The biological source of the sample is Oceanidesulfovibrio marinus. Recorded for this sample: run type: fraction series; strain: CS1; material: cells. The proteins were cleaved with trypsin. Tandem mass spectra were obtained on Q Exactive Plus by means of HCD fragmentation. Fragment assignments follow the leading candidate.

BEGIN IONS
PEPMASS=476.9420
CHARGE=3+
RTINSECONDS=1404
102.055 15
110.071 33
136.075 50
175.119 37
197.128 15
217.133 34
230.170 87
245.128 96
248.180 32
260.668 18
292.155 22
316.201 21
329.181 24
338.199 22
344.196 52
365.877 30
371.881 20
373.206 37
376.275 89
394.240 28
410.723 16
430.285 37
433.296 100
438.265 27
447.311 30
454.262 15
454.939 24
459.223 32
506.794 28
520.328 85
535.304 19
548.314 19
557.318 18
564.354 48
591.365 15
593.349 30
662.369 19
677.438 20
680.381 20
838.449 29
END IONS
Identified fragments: 376.275: y1, 433.296: y2, 520.328: y3, 260.668: y3^2, 591.365: y4, 430.285: b2, 593.349: b3, 680.381: b4, 838.449: b6, 662.369: b4-H2O, 136.075: imm. Y, 230.170: cleaved tag
Peptide call: (+229.16)-LSYSTGASGK(+229.16)
Confidence: 0.99
Molecular formula: C57[13C]8H107N13[15N]2O20; Theoretical neutral mass: 1427.8026 Da; Share of listed intensity explained: 42%; Neutral mass: 1427.804 Da; Peptide ends: one end was not made by the enzyme